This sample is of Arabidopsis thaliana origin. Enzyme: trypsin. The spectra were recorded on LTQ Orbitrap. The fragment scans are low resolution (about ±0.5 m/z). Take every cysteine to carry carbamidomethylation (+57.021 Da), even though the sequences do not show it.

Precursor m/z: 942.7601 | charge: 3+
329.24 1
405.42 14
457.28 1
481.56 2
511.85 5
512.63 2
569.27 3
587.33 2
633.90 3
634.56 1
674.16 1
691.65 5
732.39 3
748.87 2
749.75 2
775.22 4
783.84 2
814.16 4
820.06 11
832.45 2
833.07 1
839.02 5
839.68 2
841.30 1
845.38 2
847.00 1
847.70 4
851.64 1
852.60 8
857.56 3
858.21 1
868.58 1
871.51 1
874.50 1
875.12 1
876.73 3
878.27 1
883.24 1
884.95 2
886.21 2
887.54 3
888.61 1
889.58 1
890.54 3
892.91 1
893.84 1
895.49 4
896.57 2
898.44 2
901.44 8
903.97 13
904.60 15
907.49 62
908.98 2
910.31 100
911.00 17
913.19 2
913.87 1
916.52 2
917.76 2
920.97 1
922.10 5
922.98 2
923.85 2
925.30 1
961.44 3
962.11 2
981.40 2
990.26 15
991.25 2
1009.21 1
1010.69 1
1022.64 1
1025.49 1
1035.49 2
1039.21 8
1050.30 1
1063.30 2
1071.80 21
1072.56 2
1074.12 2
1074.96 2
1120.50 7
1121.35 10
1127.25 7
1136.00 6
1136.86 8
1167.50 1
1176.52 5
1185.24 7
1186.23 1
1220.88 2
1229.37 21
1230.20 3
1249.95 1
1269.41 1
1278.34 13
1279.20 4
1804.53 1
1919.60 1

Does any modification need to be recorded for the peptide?
Yes: phosphorylation on S11.

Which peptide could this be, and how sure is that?
TGIWEYGDIQS(ph)DDEDNVPVRKPGR
P(correct): 0.99

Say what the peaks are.
405.42 is y_7++ | 511.85 is y_9++ +NV | 633.90 is y_11++ +ED | 691.65 is y_12++ +D | 748.87 is y_13++ +D | 832.45 is y_14++ +S(ph) | 1039.21 is y_18++ | 1185.24 is y_20++ +EY | 1278.34 is y_21++ +W | 587.33 is b_5+ | 890.54 is y_8-H2O+ | 847.70 is y_15-H3PO4++ | 887.54 is y_15-H2O++ | 903.97 is y_16-H3PO4++ | 961.44 is y_17-H3PO4++ | 990.26 is y_18-H3PO4++ | 1071.80 is y_19-H3PO4++ | 1136.00 is y_20-H3PO4++ | 1229.37 is y_21-H3PO4++ | 820.06 is y_21-H3PO4+++ | 911.00 is b_16-H3PO4++ | 1136.86 is b_20-H3PO4++ | 910.31 is parent-H3PO4+++